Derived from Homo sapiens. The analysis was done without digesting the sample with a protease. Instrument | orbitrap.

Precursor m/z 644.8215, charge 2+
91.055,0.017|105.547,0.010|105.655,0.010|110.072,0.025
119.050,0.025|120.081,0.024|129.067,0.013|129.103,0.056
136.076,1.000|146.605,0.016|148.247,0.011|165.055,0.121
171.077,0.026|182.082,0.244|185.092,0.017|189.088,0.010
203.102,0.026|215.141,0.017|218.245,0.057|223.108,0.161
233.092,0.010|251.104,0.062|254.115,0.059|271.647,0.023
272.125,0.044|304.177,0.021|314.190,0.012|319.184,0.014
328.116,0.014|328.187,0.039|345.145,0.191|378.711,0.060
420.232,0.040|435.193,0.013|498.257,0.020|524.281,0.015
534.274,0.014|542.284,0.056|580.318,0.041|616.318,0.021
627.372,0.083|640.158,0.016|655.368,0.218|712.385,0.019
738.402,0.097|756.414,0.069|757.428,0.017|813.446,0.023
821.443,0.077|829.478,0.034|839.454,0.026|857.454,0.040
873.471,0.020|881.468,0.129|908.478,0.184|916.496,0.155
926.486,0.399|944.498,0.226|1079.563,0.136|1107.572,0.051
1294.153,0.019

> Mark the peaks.
110.072 imm H, 120.081 imm F, 136.076 imm Y, 171.077 TS-H2O internal, 182.082 y1, 185.092 TT-H2O internal, 189.088 TS internal, 203.102 TT internal, 215.141 TI internal, 223.108 SY-CO internal, 233.092 SY-H2O internal, 251.104 SY internal, 304.177 b2, 319.184 b5-H2O++, 328.187 b5++, 345.145 y2, 378.711 b6++, 420.232 b7-H2O++, 524.281 b4-H2O, 542.284 b4, 627.372 a5, 655.368 b5, 738.402 b6-H2O, 756.414 b6, 839.454 b7-H2O, 857.454 b7, 916.496 a8, 926.486 b8-H2O, 944.498 b8, 1079.563 a9, 1107.572 b9

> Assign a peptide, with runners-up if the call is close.
- RFHTITTSYY (0.99)

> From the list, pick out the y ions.
y1 and y2.

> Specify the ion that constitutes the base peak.
For m/z 136.076, the assignment is imm Y: the immonium ion of tyrosine.

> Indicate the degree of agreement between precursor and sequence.
Expected m/z 644.8197; deviation +2.8 ppm.